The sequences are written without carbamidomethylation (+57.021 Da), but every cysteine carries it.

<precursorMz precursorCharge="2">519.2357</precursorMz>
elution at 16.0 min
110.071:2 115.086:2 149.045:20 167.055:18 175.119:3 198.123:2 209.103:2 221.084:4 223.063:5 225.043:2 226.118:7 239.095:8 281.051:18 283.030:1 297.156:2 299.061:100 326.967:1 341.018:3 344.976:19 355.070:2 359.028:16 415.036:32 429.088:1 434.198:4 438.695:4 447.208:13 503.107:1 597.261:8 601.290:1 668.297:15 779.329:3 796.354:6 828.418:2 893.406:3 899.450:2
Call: GSPQAYGSDR, probability 99%
Theoretical neutral mass: 1036.4574 Da | Mass error: -0.5 ppm | Share of listed intensity explained: 18% | Observed mass: 1036.457 Da | Order taken from the database: G1-S2, G7-D9
Fragment assignments:
* 175.119 = y1
* 434.198 = y4
* 438.695 = y8-NH3^2
* 447.208 = y8^2
* 597.261 = y5
* 668.297 = y6
* 779.329 = y7-NH3
* 796.354 = y7
* 893.406 = y8

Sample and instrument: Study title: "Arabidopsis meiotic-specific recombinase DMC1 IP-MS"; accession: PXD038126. This one is from Arabidopsis thaliana. Cleaved with trypsin. Instrument: Orbitrap Fusion Lumos; fragmentation: HCD.